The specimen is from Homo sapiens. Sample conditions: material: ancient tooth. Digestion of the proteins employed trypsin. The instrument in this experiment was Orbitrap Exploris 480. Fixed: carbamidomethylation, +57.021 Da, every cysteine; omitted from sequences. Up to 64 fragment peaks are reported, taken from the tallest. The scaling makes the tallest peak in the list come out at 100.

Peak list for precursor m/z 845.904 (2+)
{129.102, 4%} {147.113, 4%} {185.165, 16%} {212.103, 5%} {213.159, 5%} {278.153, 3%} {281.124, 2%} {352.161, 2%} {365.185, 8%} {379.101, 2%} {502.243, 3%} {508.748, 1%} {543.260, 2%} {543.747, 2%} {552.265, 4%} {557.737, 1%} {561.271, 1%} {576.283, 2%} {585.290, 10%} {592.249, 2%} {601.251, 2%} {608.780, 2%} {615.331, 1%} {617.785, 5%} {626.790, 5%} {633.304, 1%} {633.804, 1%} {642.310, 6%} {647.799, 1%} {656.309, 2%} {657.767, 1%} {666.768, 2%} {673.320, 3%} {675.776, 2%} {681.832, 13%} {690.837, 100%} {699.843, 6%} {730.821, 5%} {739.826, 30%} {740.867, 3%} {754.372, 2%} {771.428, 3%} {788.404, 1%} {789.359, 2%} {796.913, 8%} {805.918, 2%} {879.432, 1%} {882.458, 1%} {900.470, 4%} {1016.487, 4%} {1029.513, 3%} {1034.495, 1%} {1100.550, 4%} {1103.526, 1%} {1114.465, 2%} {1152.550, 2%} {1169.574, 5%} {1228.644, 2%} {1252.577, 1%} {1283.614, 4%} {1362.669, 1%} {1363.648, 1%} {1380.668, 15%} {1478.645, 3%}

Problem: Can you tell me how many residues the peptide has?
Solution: Peptide length = 14 residues.

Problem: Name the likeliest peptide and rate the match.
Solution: IVPNS[Phospho]AEERLHSMK
Match confidence: confident

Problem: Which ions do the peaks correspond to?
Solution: 690.84 is y12-H3PO4++, 739.83 is y12++, 185.17 is a2, 1380.67 is y12-H3PO4, 585.29 is y10-H3PO4++, 796.91 is precursor-H3PO4++, 365.19 is y3, 642.31 is y11-H3PO4++, 212.10 is int. PN, 213.16 is b2, 1169.57 is y10-H3PO4, 730.82 is y12-H2O++, 129.10 is y1-H2O, 1100.55 is y9, 1283.61 is y11-H3PO4, 900.47 is y7, 147.11 is y1, 278.15 is y2, 1478.65 is y12, 502.24 is y4, 1029.51 is y8, 771.43 is y6, 789.36 is y13++, 1228.64 is b11-H3PO4, 379.10 is int. PNS[Phospho], 615.33 is y5, 882.46 is y7-H2O

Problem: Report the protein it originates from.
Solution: Alpha-S1-casein (CSN1S1, P02662, Bos taurus), residues 126 to 139.

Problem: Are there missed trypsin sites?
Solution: The missed-cleavage count is 1, with no cut after R9.

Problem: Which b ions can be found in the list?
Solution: b2.

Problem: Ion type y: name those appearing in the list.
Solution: y1, y2, y3, y4, y5, y6, y7, y8, y9, y12 and y13.